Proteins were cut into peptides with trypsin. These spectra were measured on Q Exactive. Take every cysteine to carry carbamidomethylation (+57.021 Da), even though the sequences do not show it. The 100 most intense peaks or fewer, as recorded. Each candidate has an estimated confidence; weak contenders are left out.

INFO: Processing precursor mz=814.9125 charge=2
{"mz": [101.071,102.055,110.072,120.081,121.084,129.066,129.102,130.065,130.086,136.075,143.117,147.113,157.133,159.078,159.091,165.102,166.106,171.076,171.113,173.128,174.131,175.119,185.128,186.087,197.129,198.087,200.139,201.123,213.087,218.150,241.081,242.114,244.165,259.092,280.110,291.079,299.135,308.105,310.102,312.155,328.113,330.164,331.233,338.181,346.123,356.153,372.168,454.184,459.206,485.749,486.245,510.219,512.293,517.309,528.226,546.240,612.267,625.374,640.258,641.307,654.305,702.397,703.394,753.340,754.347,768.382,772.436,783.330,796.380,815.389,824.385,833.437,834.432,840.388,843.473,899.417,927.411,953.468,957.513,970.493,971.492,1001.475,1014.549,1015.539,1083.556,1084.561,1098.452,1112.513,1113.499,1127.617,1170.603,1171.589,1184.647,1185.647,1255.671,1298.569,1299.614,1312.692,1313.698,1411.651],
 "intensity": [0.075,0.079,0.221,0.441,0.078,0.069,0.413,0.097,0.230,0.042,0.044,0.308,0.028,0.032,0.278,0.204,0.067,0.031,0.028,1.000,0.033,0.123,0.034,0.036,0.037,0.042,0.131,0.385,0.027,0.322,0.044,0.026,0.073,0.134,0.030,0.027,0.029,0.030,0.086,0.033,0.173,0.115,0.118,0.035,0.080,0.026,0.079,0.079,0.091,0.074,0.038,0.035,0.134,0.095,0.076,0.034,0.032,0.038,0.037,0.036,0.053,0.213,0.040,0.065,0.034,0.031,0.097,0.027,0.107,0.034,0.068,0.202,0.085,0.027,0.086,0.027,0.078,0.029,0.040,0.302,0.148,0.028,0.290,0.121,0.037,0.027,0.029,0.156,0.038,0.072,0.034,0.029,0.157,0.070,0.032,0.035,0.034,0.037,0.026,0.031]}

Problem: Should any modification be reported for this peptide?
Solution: Modifications to report: none.

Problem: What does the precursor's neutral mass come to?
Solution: The calculation (m/z − 1.00728) × 2 returns 1627.810 Da.

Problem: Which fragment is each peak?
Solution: 147.11: y1 +K, 218.15: y2 +A, 331.23: y3 +L, 517.31: y4 +W, 702.40: y6 +GQ, 833.44: y7 +M, 970.49: y8 +H, 485.75: y8++, 1083.56: y9 +I, 1170.60: y10 +S, 201.12: b2 +SI, 330.16: b3 +E, 459.21: b4 +E, 546.24: b5 +S, 796.38: b7 +IH, 927.41: b8 +M, 1112.51: b10 +GQ, 1298.57: b11 +W, 1411.65: b12 +L, 129.10: y1-H2O, 130.09: y1-NH3, 200.14: y2-H2O, 953.47: y8-NH3, 312.16: b3-H2O, 528.23: b5-H2O, 641.31: b6-H2O, 173.13: a2, 768.38: a7, 157.13: int LA-CO, 185.13: int LA, 186.09: int GQ, 241.08: int EE-H2O, 259.09: int EE, 328.11: int EES-H2O, 338.18: int SIH, 346.12: int EES, 372.17: int GQW, 454.18: int HMGQ, 101.07: imm(Q), 102.06: imm(E), 110.07: imm(H), 159.09: imm(W), 174.13: a2 13C, 703.39: y6 13C, 971.49: y8 13C, 1084.56: y9 13C

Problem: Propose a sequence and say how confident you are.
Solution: SIEESIHMGQWLAK
Match confidence: 0.99

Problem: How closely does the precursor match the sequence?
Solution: Calculation gives m/z 814.9087, hence an error of +4.7 ppm.

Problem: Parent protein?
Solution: adenosine kinase (NCU00414, Q7RYP8), residues 420 to 433.

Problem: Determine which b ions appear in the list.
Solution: b2, b3, b4, b5, b7, b8, b10, b11 and b12.